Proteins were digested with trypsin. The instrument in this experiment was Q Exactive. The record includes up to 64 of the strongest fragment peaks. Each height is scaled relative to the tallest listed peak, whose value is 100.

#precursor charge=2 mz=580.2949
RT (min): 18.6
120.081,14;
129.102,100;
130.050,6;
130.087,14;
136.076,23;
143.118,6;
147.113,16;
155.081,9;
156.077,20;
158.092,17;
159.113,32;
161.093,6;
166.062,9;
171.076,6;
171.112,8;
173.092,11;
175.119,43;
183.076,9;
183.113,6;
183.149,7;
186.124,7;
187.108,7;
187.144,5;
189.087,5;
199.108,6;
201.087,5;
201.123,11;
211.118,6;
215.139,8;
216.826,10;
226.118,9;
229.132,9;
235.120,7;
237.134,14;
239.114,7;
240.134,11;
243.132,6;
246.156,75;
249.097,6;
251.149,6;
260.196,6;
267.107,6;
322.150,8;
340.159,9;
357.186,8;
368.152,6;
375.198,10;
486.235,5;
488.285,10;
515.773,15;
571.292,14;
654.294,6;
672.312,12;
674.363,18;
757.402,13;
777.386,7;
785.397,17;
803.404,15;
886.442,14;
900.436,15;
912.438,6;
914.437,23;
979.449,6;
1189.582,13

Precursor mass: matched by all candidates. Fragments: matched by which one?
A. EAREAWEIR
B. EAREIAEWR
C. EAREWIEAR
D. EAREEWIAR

C fits best.

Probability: 99%
Peak annotations:
| m/z | ion |
|---|---|
| 158.092 | y1-NH3 |
| 173.092 | a2 |
| 175.119 | y1 |
| 183.076 | b2-H2O |
| 201.087 | b2 |
| 229.132 | y2-NH3 |
| 246.156 | y2 |
| 340.159 | b3-NH3 |
| 357.186 | b3 |
| 375.198 | y3 |
| 486.235 | b4 |
| 488.285 | y4 |
| 515.773 | y8++ |
| 571.292 | prec-H2O++ |
| 654.294 | b5-H2O |
| 672.312 | b5 |
| 674.363 | y5 |
| 757.402 | a6 |
| 785.397 | b6 |
| 803.404 | y6 |
| 886.442 | a7 |
| 914.437 | b7 |